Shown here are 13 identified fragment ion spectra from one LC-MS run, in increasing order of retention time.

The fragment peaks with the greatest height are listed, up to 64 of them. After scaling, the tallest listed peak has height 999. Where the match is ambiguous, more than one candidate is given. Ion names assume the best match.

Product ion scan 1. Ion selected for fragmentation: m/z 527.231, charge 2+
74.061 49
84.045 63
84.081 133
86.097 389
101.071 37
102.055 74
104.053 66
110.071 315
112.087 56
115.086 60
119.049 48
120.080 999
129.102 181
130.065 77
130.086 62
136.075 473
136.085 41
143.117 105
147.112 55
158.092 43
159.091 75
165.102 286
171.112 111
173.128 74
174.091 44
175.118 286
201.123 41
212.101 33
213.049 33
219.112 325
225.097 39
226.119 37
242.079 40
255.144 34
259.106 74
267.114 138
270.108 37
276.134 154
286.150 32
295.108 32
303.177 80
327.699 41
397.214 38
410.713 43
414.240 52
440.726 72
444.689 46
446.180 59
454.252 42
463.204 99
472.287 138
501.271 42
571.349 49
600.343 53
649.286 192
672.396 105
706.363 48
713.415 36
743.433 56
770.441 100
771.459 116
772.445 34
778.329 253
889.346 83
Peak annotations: 175.118 -> y1, 303.177 -> y2, 463.204 -> y3, 649.286 -> y4, 778.329 -> y5, 276.134 -> b2, 158.092 -> y1-NH3, 286.150 -> y2-NH3, 446.180 -> y3-NH3, 444.689 -> y6-H2O^2+, 259.106 -> b2-NH3, 84.045 -> Imm-E-H2O, 101.071 -> Imm-Q, 102.055 -> Imm-E, 112.087 -> Imm-R-NH3, 120.080 -> Imm-F, 159.091 -> Imm-W
Proposed peptide: FQEWC[+57.0215]QR
Estimated probability: 99%
Explained intensity: 37% | Protein: Ribonuclease 3 (rnc, A0A0K2G815)

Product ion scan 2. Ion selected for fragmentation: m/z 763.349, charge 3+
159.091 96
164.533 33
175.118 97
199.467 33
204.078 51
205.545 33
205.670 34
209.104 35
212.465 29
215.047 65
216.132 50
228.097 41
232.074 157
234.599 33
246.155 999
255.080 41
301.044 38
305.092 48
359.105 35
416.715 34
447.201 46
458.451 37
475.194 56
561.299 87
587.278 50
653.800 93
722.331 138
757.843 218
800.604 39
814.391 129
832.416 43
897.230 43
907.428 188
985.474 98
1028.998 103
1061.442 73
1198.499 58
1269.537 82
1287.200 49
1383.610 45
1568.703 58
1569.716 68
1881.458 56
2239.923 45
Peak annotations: 175.118 -> y1, 246.155 -> y2, 561.299 -> y5, 832.416 -> y7, 416.715 -> y7^2+, 653.800 -> y13^2+, 722.331 -> y14^2+, 757.843 -> y15^2+, 814.391 -> y16^2+, 907.428 -> y17^2+, 985.474 -> y19^2+, 1028.998 -> y20^2+, 232.074 -> b2, 475.194 -> b5, 204.078 -> a2, 447.201 -> a5, 209.104 -> AH internal, 305.092 -> C[+57.0215]SG internal, 159.091 -> Imm-W
Proposed peptide: AC[+57.0215]SGVWIAHGSGSADRDTVDAR
Estimated probability: 99%
Explained intensity: 70% | Protein: Alpha,alpha-trehalose-phosphate synthase (UDP-forming) (NITMOv2_2494, A0A0K2GE99)

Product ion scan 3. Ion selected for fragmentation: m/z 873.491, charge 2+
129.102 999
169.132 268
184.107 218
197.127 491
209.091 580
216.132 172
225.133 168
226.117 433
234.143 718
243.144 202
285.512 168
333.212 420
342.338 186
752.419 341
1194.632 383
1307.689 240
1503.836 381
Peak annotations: 234.143 -> y2, 333.212 -> y3, 1194.632 -> y11, 1503.836 -> y14, 752.419 -> y14^2+, 243.144 -> b2, 129.102 -> y1-H2O, 216.132 -> y2-H2O, 225.133 -> b2-H2O, 226.117 -> b2-NH3, 169.132 -> PV-CO internal, 197.127 -> PV internal
Proposed peptide: NKPVIGKEDVAYVVSK
Estimated probability: 90%
Explained intensity: 78% | Protein: Negative regulator of genetic competence ClpC/MecB (clpC, A0A0K2GD33)

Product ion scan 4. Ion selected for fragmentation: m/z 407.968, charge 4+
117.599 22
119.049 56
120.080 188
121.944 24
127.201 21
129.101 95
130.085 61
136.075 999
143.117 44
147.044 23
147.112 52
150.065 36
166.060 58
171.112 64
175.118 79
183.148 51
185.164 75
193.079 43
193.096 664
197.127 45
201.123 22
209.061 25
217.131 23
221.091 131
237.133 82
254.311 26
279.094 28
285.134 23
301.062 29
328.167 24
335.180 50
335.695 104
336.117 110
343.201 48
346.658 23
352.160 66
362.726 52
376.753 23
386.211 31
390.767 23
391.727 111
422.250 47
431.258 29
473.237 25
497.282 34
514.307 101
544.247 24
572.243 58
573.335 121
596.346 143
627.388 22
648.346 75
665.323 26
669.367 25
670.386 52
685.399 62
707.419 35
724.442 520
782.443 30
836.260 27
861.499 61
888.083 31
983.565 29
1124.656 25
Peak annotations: 147.112 -> y1, 514.307 -> y5, 627.388 -> y6, 724.442 -> y7, 362.726 -> y7^2+, 861.499 -> y8, 431.258 -> y8^2+, 648.346 -> y12^2+, 171.112 -> b2, 129.101 -> y1-H2O, 130.085 -> y1-NH3, 343.201 -> y3-NH3, 497.282 -> y5-NH3, 707.419 -> y7-NH3, 143.117 -> a2, 193.096 -> GY-CO internal, 221.091 -> GY internal, 237.133 -> VH internal, 279.094 -> YD internal, 336.117 -> GYD internal, 352.160 -> DVH internal, 136.075 -> Imm-Y
Proposed peptide: IGYGYDVHPLGPGRK
Estimated probability: 99%
Explained intensity: 63% | Protein: 2-C-methyl-D-erythritol 2,4-cyclodiphosphate synthase (ispF, A0A0K2GFY9)

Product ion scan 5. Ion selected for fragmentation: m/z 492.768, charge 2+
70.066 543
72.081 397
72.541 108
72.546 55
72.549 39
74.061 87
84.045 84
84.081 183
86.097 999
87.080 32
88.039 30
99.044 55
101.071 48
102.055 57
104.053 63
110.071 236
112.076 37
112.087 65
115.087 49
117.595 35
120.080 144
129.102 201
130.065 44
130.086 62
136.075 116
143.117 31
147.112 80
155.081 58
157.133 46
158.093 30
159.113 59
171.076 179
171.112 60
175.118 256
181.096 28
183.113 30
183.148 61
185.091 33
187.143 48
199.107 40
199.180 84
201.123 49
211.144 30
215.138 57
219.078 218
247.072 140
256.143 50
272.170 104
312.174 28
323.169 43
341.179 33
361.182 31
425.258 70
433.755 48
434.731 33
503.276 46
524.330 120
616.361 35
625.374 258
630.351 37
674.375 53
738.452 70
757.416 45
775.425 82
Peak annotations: 175.118 -> y1, 312.174 -> y2, 425.258 -> y3, 524.330 -> y4, 625.374 -> y5, 738.452 -> y6, 247.072 -> b2, 158.093 -> y1-NH3, 88.039 -> a1, 219.078 -> a2, 183.113 -> TV-H2O internal, 187.143 -> IT-CO internal, 201.123 -> TV internal, 215.138 -> IT internal, 72.081 -> Imm-V, 74.061 -> Imm-T, 86.097 -> Imm-L/I, 104.053 -> Imm-M, 110.071 -> Imm-H, 112.087 -> Imm-R-NH3
Proposed peptide: DMITVLHR
Estimated probability: 99%
Explained intensity: 49% | Protein: Exodeoxyribonuclease 7 large subunit (xseA, A0A0K2GHV3)

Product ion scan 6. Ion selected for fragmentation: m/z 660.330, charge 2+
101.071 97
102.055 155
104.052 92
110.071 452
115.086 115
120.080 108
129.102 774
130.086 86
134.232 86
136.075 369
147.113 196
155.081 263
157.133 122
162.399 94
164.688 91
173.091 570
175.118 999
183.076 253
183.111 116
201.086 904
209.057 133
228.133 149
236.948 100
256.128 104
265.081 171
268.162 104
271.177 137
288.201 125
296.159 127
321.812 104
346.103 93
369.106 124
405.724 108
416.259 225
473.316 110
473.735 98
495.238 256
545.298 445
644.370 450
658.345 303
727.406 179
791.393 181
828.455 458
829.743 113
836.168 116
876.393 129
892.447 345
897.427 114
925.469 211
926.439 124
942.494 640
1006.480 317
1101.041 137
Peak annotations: 175.118 -> y1, 288.201 -> y2, 416.259 -> y3, 545.298 -> y4, 644.370 -> y5, 791.393 -> y6, 892.447 -> y7, 1006.480 -> y8, 201.086 -> b2, 271.177 -> y2-NH3, 727.406 -> y6-CH4SO, 828.455 -> y7-CH4SO, 942.494 -> y8-CH4SO, 495.238 -> y8-NH3^2+, 183.076 -> b2-H2O, 296.159 -> b3-H2O, 102.055 -> a1, 173.091 -> a2, 228.133 -> IN internal, 101.071 -> Imm-Q, 104.052 -> Imm-M
Proposed peptide: EAINTM[+15.9949]VEQLR
Estimated probability: 99%
Explained intensity: 57% | Protein: histidine kinase (NITMOv2_2703, A0A0K2GE31)

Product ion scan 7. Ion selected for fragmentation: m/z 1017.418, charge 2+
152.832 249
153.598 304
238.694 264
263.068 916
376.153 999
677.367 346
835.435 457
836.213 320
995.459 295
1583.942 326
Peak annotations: 677.367 -> y7, 835.435 -> y9, 995.459 -> y10, 263.068 -> b2, 376.153 -> b3
Proposed peptide: M[+15.9949]DLSSGSC[+57.0215]NAC[+57.0215]GTGGTALMK
Estimated probability: 90%
Explained intensity: 67% | Protein: Uncharacterized protein (NITMOv2_1138, A0A0K2G9N3)

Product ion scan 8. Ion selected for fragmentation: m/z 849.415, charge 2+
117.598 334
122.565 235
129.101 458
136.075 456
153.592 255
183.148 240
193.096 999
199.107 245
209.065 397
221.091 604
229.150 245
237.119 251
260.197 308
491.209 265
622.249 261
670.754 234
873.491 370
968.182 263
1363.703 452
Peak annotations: 260.197 -> y2, 873.491 -> y7, 1363.703 -> y11, 221.091 -> b2, 129.101 -> y1-H2O, 193.096 -> a2, 199.107 -> PT internal, 136.075 -> Imm-Y
Proposed peptide: GYNPTYEGNKWQIK
Estimated probability: 90%
Explained intensity: 57% | Protein: Acetolactate synthase (ilvI, A0A0K2G8J7)

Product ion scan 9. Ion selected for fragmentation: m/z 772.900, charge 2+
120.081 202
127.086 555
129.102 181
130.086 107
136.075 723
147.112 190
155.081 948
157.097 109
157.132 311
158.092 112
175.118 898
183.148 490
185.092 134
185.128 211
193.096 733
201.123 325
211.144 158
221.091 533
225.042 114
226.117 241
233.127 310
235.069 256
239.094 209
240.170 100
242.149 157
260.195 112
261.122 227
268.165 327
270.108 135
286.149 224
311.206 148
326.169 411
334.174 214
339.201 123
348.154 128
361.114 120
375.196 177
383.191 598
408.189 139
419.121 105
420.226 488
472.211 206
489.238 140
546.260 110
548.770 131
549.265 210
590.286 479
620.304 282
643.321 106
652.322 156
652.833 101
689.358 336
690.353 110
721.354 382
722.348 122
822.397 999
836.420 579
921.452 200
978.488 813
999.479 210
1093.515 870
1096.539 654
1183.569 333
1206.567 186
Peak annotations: 147.112 -> y1, 260.195 -> y2, 420.226 -> y3, 549.265 -> y4, 620.304 -> y5, 721.354 -> y6, 822.397 -> y7, 978.488 -> y9, 1093.515 -> y10, 185.128 -> b2, 242.149 -> b3, 339.201 -> b4, 129.102 -> y1-H2O, 130.086 -> y1-NH3, 643.321 -> y12-H2O^2+, 157.132 -> a2, 311.206 -> a4, 226.117 -> AGP internal, 268.165 -> GPL internal, 326.169 -> PLD internal, 361.114 -> AEC[+57.0215] internal, 383.191 -> GPLD internal
Proposed peptide: LAGPLDGVTTAEC[+57.0215]LK
Estimated probability: 99%
Explained intensity: 38% | Protein: Putative Histidine kinase family (NITMOv2_2701, A0A0K2GER9)

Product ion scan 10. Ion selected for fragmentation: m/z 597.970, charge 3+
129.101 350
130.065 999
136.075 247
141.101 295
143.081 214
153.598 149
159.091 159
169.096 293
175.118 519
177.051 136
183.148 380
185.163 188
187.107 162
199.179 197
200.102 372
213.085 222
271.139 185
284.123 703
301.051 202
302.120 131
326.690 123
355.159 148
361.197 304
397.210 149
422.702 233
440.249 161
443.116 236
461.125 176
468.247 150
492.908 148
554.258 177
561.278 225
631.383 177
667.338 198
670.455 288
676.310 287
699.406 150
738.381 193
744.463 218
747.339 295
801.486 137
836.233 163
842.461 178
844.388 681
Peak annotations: 175.118 -> y1, 361.197 -> y2, 561.278 -> y4, 676.310 -> y5, 747.339 -> y6, 844.388 -> y7, 422.702 -> y7^2+, 143.081 -> b2, 200.102 -> b3, 271.139 -> b4, 554.258 -> b7, 667.338 -> b8, 738.381 -> b9, 284.123 -> APD internal, 355.159 -> APDA internal, 159.091 -> Imm-W
Proposed peptide: AAGAPDALAPIPADAEWR
Estimated probability: 99%
Explained intensity: 43% | Protein: Transcription-repair-coupling factor (mfd, A0A0K2GJ73)

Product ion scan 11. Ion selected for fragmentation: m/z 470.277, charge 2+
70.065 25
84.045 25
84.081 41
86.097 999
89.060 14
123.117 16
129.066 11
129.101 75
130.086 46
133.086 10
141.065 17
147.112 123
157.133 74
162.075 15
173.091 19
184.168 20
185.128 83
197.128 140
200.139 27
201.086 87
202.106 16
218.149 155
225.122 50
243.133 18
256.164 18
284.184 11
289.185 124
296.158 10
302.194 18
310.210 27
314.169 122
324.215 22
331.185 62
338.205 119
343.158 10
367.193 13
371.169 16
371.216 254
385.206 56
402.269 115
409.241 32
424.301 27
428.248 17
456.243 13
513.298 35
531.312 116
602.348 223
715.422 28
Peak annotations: 147.112 -> y1, 218.149 -> y2, 289.185 -> y3, 402.269 -> y4, 531.312 -> y5, 602.348 -> y6, 225.122 -> b2, 338.205 -> b3, 409.241 -> b4, 129.101 -> y1-H2O, 130.086 -> y1-NH3, 200.139 -> y2-H2O, 513.298 -> y5-H2O, 84.045 -> a1, 197.128 -> a2, 310.210 -> a3, 157.133 -> LA-CO internal, 173.091 -> AE-CO internal, 185.128 -> LA internal, 201.086 -> AE internal, 243.133 -> EL internal, 256.164 -> LAA internal, 296.158 -> LAE-H2O internal, 314.169 -> LAE internal, 385.206 -> AELA internal, 84.081 -> Imm-K-NH3, 86.097 -> Imm-L/I
Proposed peptide: [-17.0265]-QLLAELAAK
Estimated probability: 99%
Explained intensity: 82% | Protein: Pyruvate:ferredoxin oxidoreductase, beta subunit (porB, A0A0K2G8G1)

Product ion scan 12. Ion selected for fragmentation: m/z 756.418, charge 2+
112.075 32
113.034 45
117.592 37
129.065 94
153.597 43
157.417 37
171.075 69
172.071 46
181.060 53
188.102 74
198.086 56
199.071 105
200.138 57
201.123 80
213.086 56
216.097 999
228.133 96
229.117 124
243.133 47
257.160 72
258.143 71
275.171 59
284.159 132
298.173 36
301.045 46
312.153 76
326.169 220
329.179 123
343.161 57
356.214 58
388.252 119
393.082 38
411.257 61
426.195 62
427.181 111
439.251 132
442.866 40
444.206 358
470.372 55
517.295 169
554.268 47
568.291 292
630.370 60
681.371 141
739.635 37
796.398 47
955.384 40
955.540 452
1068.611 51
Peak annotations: 275.171 -> y2, 388.252 -> y3, 517.295 -> y4, 630.370 -> y5, 955.540 -> y8, 1068.611 -> y9, 216.097 -> b2, 329.179 -> b3, 444.206 -> b4, 257.160 -> y2-H2O, 258.143 -> y2-NH3, 198.086 -> b2-H2O, 199.071 -> b2-NH3, 312.153 -> b3-NH3, 426.195 -> b4-H2O, 427.181 -> b4-NH3, 188.102 -> a2, 200.138 -> NI-CO internal, 201.123 -> ID-CO internal, 213.086 -> PD internal, 228.133 -> NI internal, 229.117 -> ID internal, 243.133 -> IE internal, 326.169 -> DIP internal, 343.161 -> NID internal, 356.214 -> LIE internal, 439.251 -> IDIP internal, 568.291 -> PDLIE internal
Proposed peptide: TNIDIPDLIEIQK
Estimated probability: 99%
Explained intensity: 78% | Protein: DNA-directed RNA polymerase subunit beta (rpoB, A0A0K2GAJ6)

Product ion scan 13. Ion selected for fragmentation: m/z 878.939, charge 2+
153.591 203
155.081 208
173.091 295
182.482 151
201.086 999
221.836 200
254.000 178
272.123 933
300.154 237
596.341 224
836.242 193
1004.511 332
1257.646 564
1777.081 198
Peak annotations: 1004.511 -> y8, 1257.646 -> y11, 201.086 -> b2, 272.123 -> b3, 173.091 -> a2, 155.081 -> PG internal, 300.154 -> ALD internal
Proposed peptide: AEALDPGVILDQMEQK
Estimated probability: 90%
Explained intensity: 73% | Protein: J domain-containing protein (NITMOv2_1030, A0A0K2G918)

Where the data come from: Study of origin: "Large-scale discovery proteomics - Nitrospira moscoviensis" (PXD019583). The sample under study is from Nitrospira moscoviensis. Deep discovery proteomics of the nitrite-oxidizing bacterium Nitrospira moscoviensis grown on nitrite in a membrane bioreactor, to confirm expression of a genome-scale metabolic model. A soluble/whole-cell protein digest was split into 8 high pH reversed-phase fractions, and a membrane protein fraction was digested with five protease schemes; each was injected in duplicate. The sample: run type: fraction series; strain: M-1; genome: NZ_CP011801.1; material: cells; medium: NOB mineral salts medium with nitrite; setting: membrane bioreactor, steady state; extract: soluble protein fraction, high pH reversed-phase fractionated; fraction: high pH fraction 4. For digestion, trypsin was used. Source instrument: Q Exactive.